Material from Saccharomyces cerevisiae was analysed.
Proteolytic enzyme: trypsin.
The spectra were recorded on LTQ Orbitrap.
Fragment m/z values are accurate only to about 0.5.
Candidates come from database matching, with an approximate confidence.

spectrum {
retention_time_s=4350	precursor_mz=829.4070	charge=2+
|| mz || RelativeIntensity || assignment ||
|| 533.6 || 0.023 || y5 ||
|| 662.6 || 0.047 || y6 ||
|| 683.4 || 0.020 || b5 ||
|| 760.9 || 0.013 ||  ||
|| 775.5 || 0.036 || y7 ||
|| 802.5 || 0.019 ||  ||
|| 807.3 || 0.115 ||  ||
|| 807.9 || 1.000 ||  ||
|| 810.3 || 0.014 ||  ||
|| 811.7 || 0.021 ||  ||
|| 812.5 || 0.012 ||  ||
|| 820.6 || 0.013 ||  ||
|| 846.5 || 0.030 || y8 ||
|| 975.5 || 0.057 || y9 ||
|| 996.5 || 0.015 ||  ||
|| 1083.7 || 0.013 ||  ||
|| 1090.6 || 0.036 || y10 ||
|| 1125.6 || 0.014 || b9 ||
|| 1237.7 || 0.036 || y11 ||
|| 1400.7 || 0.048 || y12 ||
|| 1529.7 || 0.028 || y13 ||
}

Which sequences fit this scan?
KEYFDEAIETAVSR 99%